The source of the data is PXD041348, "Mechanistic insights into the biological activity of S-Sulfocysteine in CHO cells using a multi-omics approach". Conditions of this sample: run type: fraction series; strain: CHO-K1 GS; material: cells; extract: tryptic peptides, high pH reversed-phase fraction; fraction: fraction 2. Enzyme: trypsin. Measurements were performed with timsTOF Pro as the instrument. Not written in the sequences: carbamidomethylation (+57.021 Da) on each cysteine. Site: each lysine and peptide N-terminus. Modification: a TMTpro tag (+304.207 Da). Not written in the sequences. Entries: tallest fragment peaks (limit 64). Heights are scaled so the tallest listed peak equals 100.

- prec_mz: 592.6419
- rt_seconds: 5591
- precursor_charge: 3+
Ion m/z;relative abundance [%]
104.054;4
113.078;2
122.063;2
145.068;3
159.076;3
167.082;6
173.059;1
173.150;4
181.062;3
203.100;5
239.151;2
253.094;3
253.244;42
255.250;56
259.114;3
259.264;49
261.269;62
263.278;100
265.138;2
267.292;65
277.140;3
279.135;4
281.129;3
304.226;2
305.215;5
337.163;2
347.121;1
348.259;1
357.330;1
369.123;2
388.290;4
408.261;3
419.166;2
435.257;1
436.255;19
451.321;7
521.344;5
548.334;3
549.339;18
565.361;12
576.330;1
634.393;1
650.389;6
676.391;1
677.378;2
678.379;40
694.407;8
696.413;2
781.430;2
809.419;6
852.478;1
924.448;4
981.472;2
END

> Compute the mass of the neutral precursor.
1774.904 Da = 3 × (m/z − 1.00728).

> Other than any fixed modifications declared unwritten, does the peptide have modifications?
None to report.

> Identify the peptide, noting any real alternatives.
* MIEMDGTENK (secure)

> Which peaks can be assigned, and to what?
104.054 imm. M | 305.215 whole tag | 408.261 a(1) | 436.255 b(1) | 451.321 y(1) | 521.344 a(2) | 548.334 y(2)-17 | 549.339 b(2) | 565.361 y(2) | 650.389 a(3) | 676.391 y(3)-18 | 677.378 y(3)-17 | 678.379 b(3) | 694.407 y(3) | 781.430 a(4) | 809.419 b(4) | 852.478 y(5) | 924.448 b(5) | 981.472 b(6)

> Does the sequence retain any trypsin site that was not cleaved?
No, none.

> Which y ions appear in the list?
y1, y2, y3 and y5.

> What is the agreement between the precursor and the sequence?
The deviation from the calculated m/z of 592.6436 is -2.9 ppm.

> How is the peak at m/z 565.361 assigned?
The peak at m/z 565.361 belongs to y(2), i.e. the last 2 residues (NK), charge 1+.